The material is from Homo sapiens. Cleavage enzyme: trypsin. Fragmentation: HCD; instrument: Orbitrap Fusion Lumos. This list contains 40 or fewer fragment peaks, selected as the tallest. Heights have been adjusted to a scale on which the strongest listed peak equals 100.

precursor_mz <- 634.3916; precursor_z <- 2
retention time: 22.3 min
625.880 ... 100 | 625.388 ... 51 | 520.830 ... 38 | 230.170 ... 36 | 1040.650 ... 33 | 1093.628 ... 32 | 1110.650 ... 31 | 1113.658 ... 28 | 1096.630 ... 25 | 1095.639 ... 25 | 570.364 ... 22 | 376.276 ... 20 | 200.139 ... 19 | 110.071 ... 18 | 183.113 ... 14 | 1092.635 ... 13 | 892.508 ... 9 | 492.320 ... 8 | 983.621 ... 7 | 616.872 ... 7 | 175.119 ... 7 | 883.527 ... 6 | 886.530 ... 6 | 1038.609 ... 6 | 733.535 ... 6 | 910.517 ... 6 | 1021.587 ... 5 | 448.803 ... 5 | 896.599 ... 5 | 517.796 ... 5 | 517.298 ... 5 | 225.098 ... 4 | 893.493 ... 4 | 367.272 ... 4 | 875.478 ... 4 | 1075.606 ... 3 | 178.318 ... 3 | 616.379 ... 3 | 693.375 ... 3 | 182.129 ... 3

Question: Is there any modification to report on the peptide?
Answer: Yes, specifically a TMT 6/10/11-plex tag on K6 and a TMT 6/10/11-plex tag on K7.

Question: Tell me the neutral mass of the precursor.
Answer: Neutral mass: 1266.769 Da; formula: (m/z − 1.00728) × 2.

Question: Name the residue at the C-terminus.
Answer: K, that is, lysine.

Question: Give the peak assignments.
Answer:
- 376.276: y1 +K(+229.16)
- 733.535: y2 +K(+229.16)
- 896.599: y3 +Y
- 492.320: y4++ +S
- 1040.650: y5 +G
- 520.830: y5++
- 570.364: y6++ +V
- 892.508: b6
- 875.478: b6-NH3
- 200.139: a2
- 625.388: precursor-H2O++
- 625.880: precursor-NH3++
- 230.170: whole tag

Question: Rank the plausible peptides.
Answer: QVGSYK(+229.16)K(+229.16) (0.99)

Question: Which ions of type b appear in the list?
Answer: b6.

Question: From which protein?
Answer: Interleukin enhancer-binding factor 2 (ILF2, Q12905), residues 104 to 110.

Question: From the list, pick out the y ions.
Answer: y1, y2, y3, y4, y5 and y6.